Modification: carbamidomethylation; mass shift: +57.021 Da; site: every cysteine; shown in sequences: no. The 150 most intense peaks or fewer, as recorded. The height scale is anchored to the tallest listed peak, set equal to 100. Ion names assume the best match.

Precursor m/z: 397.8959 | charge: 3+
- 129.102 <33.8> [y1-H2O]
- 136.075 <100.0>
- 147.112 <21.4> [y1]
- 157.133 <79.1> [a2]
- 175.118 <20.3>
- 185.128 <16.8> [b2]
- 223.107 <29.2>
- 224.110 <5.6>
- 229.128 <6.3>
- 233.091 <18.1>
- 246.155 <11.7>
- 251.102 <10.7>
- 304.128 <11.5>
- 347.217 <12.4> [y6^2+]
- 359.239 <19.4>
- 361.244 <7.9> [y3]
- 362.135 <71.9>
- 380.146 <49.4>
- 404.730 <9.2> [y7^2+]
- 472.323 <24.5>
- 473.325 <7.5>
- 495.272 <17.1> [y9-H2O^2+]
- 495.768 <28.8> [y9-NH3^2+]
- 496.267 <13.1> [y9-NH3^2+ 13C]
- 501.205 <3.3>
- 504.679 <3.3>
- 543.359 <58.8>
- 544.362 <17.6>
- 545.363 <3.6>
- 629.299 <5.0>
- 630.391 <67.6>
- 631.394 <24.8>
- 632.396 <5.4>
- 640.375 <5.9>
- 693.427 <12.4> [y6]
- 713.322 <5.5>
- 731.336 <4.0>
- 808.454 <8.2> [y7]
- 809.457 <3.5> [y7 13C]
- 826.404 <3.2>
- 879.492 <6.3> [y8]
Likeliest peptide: AIQADGFKTLK (prob. 0.99)
Mods: none; Theoretical neutral mass: 1190.6659 Da; Bond coverage: 6 of 10; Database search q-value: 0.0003; Neutral mass: 1190.666 Da

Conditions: Enzyme: trypsin. The fragmentation method was HCD, and the measurements were made on Orbitrap Fusion Lumos.